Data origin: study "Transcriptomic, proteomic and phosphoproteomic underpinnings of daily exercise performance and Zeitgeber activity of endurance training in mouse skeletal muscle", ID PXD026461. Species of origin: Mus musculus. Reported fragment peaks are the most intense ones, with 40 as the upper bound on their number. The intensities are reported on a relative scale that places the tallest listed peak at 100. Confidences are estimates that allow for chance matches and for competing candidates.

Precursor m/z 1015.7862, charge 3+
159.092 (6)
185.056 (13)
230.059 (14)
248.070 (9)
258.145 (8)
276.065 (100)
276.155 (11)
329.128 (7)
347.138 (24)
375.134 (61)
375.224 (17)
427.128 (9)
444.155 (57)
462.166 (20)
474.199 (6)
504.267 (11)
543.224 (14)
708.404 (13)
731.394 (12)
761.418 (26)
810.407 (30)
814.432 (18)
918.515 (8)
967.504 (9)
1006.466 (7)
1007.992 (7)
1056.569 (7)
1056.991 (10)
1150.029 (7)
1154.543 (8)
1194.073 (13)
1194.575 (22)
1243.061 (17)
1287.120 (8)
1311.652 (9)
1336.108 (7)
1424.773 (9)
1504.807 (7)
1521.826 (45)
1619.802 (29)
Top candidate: C[Carbamidomethyl]DVSVGEWTMC[Carbamidomethyl]TPPTGINKT[Phospho]NLEVEK - 0.98
PTMs: carbamidomethylation on C1, carbamidomethylation on C11 and phosphorylation on T20
Theoretical neutral mass: 3044.3331 Da
Share of listed intensity explained: 86%
Observed mass: 3044.337 Da
Peak annotations:
| m/z | ion |
|---|---|
| 276.155 | y2 +EK |
| 375.224 | y3 +V |
| 504.267 | y4 +E |
| 731.394 | y6 +NL |
| 1154.543 | y9 +NKT[Phospho] |
| 1619.802 | y14 |
| 810.407 | y14^2 |
| 1006.466 | y17^2 +MC[Carbamidomethyl]T |
| 1056.991 | y18^2 +T |
| 1150.029 | y19^2 +W |
| 1243.061 | y21^2 +GE |
| 276.065 | b2 +C[Carbamidomethyl]D |
| 375.134 | b3 +V |
| 462.166 | b4 +S |
| 258.145 | y2-H2O |
| 814.432 | y7-H3PO4 |
| 1056.569 | y9-H3PO4 |
| 1424.773 | y13-H3PO4 |
| 1521.826 | y14-H3PO4 |
| 761.418 | y14-H3PO4^2 |
| 1007.992 | y18-H3PO4^2 |
| 1194.073 | y21-H3PO4^2 |
| 444.155 | b4-H2O |
| 543.224 | b5-H2O |
| 248.070 | a2 |
| 347.138 | a3 |
| 474.199 | internal GEWT |
| 159.092 | immonium W |
| 1194.575 | y21-H3PO4^2 iso1 |